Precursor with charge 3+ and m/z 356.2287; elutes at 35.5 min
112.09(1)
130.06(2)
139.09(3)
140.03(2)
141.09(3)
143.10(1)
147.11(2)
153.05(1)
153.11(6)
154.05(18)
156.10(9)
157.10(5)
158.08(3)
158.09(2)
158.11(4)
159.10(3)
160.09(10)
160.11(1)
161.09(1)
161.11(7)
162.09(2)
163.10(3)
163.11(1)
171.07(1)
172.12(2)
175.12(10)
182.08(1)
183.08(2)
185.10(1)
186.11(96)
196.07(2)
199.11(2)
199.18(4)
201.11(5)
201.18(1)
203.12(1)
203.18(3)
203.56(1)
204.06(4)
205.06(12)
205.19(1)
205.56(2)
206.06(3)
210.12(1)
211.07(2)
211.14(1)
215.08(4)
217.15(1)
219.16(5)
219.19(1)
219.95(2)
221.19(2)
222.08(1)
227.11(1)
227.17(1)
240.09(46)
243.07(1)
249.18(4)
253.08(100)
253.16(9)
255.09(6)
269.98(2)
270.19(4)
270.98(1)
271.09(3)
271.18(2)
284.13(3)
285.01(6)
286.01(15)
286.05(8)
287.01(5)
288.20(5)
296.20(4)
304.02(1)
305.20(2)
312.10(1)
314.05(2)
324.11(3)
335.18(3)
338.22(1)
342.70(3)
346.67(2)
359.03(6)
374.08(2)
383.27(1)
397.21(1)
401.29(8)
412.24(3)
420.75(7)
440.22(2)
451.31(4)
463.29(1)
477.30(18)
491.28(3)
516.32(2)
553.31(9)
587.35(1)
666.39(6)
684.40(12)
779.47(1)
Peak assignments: y8++ (477.30), y6+ (684.40), y1+ (175.12), y3+ (401.29), y7++ (420.75), b6+ (666.39), y2+ (288.20), a2+ (199.18), y2-H2O+ (270.19), y7-NH3++ (412.24), y6++ (342.70), y4+ (516.32), y1-NH3+ (158.09), y2-NH3+ (271.18), y5+ (587.35), immonium R-NH3 (112.09), b3+ (383.27), b7+ (779.47), b2+ (227.17)
Hits:
- LLRPADIIR, high
Elemental formula: C48H87N15O12
Calculated monoisotopic mass: 1065.6659 Da
Precursor mass error: -1.5 ppm
Share of listed intensity explained: 15%
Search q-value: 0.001
Species: Penaeus vannamei
Measured neutral mass: 1065.664 Da

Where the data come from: The material is from Penaeus vannamei. The digestion used trypsin. These spectra were measured on Q Exactive HF.